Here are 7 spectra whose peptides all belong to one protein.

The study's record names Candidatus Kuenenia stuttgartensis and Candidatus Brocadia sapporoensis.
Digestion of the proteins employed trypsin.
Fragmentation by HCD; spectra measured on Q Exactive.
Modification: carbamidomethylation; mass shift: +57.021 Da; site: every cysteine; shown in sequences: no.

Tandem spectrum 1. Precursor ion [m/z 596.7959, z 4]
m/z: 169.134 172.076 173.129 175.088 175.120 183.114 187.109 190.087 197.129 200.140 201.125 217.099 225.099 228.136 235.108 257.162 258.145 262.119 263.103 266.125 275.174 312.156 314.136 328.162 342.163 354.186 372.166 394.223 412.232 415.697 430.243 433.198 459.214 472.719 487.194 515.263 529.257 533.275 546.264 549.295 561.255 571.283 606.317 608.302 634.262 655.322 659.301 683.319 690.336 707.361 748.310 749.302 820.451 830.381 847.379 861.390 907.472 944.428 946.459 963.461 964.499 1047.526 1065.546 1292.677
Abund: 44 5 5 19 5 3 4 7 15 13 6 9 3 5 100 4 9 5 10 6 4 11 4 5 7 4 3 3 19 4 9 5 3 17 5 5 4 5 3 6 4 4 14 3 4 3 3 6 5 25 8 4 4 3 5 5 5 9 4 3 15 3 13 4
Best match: DFPVDFSHFNITGSITGHHQK
Estimated probability: 0.99
Labelled peaks:
235.11	a2
169.13	internal PV-CO
707.36	y6
412.23	y3
964.50	y9
197.13	internal PV
606.32	y5
1065.55	y10
200.14	internal NI-CO
312.16	internal PVD
263.10	b2
258.15	y2-NH3
266.13	internal HQ
201.13	internal SI
683.32	internal PVDFSH
549.30	y4
262.12	internal FN
533.28	y10^2+
228.14	internal NI
690.34	y6-NH3
907.47	y8
487.19	internal DFSH
173.13	internal SI-CO
433.20	internal TGHH
257.16	y2-H2O
275.17	y2
820.45	y7
354.19	y6^2+
1292.68	y12
830.38	b15-H2O^2+
183.11	internal SI-H2O
1047.53	y10-H2O
963.46	y17^2+
372.17	internal FSH
394.22	y3-H2O
225.10	internal SH

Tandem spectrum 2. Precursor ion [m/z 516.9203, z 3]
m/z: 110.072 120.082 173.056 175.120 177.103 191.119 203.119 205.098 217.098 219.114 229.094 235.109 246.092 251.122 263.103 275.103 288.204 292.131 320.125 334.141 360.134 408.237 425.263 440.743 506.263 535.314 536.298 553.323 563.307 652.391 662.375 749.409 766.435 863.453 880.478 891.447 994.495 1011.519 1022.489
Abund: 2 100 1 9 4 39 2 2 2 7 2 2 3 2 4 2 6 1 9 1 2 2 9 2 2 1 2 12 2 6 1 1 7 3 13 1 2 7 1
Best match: AFDGFMNNVQHLR
Estimated probability: 0.99
Labelled peaks:
120.08	imm F
191.12	a2
880.48	y7
553.32	y4
175.12	y1
425.26	y3
320.13	internal FDG
766.44	y6
219.11	b2
1011.52	y8
652.39	y5
288.20	y2
177.10	internal GF-CO
263.10	internal FD
863.45	y7-NH3
246.09	internal MN
205.10	internal GF
506.26	y8^2+
536.30	y4-NH3
440.74	y7^2+
994.50	y8-NH3
110.07	imm H
229.09	internal NN
235.11	internal FD-CO
408.24	y3-NH3
360.13	internal MNN
173.06	internal DG
535.31	y4-H2O
749.41	y6-NH3
334.14	b3

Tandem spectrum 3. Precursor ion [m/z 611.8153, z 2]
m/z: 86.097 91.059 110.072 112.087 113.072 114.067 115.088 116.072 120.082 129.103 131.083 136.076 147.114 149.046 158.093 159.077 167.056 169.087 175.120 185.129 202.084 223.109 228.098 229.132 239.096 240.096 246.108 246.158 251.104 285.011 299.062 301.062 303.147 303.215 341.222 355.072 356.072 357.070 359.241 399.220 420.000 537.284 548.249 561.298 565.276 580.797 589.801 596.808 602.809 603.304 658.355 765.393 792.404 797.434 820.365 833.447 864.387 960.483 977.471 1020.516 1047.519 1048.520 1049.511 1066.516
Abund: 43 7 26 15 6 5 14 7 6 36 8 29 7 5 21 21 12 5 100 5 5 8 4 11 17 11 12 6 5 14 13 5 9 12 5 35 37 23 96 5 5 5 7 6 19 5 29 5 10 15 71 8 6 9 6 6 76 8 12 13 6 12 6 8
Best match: TGSYRPSDLAR
Estimated probability: 0.99
Labelled peaks:
175.12	y1
359.24	y3
864.39	b8
658.36	y6
86.10	imm L/I
136.08	imm Y
159.08	b2
158.09	y1-NH3
565.28	b5
112.09	imm R-NH3
603.30	prec-NH3^2+
246.11	b3
977.47	b9
229.13	y2-NH3
602.81	prec-H2O^2+
797.43	y7-NH3
223.11	internal SY-CO
131.08	a2
548.25	b5-NH3
561.30	y5
1047.52	y9-NH3
246.16	y2
185.13	internal LA
399.22	y7-NH3^2+
251.10	internal SY
228.10	b3-H2O

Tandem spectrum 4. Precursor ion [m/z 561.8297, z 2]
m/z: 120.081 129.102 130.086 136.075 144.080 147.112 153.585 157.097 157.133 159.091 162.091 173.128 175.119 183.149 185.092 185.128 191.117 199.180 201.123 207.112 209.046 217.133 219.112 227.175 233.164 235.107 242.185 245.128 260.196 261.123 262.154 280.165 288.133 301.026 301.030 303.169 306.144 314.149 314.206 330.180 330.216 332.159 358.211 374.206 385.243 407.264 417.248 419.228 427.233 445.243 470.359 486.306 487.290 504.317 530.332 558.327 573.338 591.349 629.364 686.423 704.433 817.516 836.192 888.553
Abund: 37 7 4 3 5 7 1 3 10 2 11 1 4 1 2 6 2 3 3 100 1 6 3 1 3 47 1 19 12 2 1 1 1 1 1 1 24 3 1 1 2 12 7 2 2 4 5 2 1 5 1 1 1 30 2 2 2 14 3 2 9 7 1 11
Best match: SFALLSPFIK
Estimated probability: 0.99
Labelled peaks:
207.11	a2
235.11	b2
120.08	imm F
504.32	y4
306.14	b3
245.13	internal PF
591.35	y5
332.16	internal SPF
260.20	y2
888.55	y8
157.13	internal AL-CO
704.43	y6
817.52	y7
358.21	internal PFI
129.10	y1-H2O
147.11	y1
217.13	internal PF-CO
185.13	internal AL
445.24	internal LSPF
407.26	y3
130.09	y1-NH3
201.12	internal LS
219.11	internal FA
199.18	internal LL-CO
314.15	internal SPF-H2O
157.10	internal SP-CO
419.23	b4
385.24	internal ALLS
686.42	y6-H2O
191.12	internal FA-CO
185.09	internal SP
573.34	y5-H2O
288.13	b3-H2O
314.21	internal LLS
242.19	y2-H2O
173.13	internal LS-CO
486.31	y4-H2O
227.18	internal LL
487.29	y4-NH3

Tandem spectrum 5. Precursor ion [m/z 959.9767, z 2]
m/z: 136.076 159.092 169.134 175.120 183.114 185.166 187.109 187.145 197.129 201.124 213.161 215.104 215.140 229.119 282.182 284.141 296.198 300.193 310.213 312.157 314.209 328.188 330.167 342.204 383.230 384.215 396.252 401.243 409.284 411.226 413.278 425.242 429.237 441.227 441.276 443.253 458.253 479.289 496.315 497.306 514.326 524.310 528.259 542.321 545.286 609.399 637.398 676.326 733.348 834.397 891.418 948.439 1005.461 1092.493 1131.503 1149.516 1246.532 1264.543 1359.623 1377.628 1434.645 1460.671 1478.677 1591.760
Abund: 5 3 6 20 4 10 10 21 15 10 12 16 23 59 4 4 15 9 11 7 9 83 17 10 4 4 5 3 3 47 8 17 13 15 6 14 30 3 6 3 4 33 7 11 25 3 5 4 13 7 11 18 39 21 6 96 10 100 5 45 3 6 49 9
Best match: IDVLTIDGSGGGTGMSPWR
Estimated probability: 0.99
Labelled peaks:
1264.54	y13
1149.52	y12
328.19	b3
229.12	b2
1478.68	y15
1377.63	y14
1005.46	y10
524.31	b5-H2O
458.25	y3
545.29	y4
215.14	internal LT
187.15	internal LT-CO
1092.49	y11
175.12	y1
948.44	y9
330.17	internal TID
215.10	internal DV
441.23	y3-NH3
296.20	internal VLT-H2O
197.13	internal LT-H2O
443.25	internal LTID
429.24	internal DVLT
733.35	y6
213.16	internal VL
891.42	y8
542.32	b5
185.17	internal VL-CO
201.12	a2
1246.53	y13-H2O
187.11	internal DV-CO
314.21	internal VLT
300.19	a3
1591.76	y16
413.28	a4
312.16	internal TID-H2O
834.40	y7
528.26	y4-NH3
1460.67	y15-H2O
441.28	b4
1131.50	y12-H2O
1359.62	y14-H2O
637.40	b6-H2O
676.33	y5
514.33	a5
284.14	internal PW
159.09	imm W

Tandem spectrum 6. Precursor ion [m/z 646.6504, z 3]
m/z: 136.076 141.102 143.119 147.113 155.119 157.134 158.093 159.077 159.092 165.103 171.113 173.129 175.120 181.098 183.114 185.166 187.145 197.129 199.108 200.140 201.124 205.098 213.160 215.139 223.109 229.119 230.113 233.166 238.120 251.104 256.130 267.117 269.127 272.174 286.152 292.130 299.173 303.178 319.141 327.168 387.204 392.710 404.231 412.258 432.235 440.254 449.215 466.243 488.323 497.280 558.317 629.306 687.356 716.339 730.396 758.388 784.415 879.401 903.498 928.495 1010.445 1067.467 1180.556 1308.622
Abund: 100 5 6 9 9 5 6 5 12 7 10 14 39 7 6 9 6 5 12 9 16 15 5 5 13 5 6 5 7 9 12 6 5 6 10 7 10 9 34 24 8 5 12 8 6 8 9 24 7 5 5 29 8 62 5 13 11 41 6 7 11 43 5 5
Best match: FGNIPTGAIGMYSYYQR
Estimated probability: 0.99
Labelled peaks:
136.08	imm Y
716.34	y5
1067.47	y8
879.40	y6
175.12	y1
319.14	b3
629.31	y4
466.24	y3
327.17	internal PTGA
205.10	b2
223.11	internal YS-CO
758.39	b8
256.13	internal PTG
199.11	internal PT
1010.45	y7
171.11	internal IG
286.15	y2-NH3
299.17	internal GAIG
303.18	y2
251.10	internal YS
449.22	y3-NH3
687.36	b7
440.25	internal PTGAI
928.50	b10
292.13	internal YQ
181.10	internal PT-H2O
238.12	internal PTG-H2O
143.12	internal IG-CO
230.11	internal TGA
158.09	y1-NH3
1308.62	y11
730.40	a8
1180.56	y9
159.08	internal TG

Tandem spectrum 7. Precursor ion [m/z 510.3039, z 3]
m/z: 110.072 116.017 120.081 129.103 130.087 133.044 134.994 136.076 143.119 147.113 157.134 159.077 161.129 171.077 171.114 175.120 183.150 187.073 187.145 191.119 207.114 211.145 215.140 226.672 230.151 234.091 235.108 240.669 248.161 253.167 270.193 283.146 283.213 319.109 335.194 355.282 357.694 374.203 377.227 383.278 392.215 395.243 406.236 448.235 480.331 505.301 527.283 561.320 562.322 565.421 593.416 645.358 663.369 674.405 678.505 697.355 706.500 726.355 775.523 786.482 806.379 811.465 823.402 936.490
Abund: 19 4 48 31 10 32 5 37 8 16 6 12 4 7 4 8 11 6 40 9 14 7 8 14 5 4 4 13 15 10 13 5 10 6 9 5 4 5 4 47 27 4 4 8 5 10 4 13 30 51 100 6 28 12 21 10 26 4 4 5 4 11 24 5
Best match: LRIPIICTGLGSTK
Estimated probability: 0.99
Labelled peaks:
593.42	b5
565.42	a5
383.28	b3
133.04	imm C(cam)
129.10	y1-H2O
562.32	y6
663.37	y7
392.22	y4
706.50	b6
823.40	y8
678.51	a6
147.11	y1
248.16	y2
270.19	b2
240.67	b4^2+
159.08	internal TG
183.15	internal IP-CO
130.09	y1-NH3
505.30	y5
253.17	b2-NH3
335.19	y3
143.12	internal GL-CO
211.15	internal IP
319.11	internal CTG
645.36	y7-H2O
374.20	y4-H2O
480.33	b4
936.49	y9
355.28	a3
230.15	y2-H2O
171.11	internal GL
806.38	y8-NH3

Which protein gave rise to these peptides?
Glutamate synthase (NADPH) large chain (KsCSTR_11170, Q1PYI0, Kuenenia stuttgartiensis).

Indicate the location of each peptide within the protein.
DFPVDFSHFNITGSITGHHQK (69-89), LRIPIICTGLGSTK (111-124), AFDGFMNNVQHLR (284-296), TGSYRPSDLAR (307-317), IDVLTIDGSGGGTGMSPWR (327-345), SFALLSPFIK (393-402), FGNIPTGAIGMYSYYQR (454-470).

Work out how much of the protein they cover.
The covered part amounts to 105 of 525 residues (20%).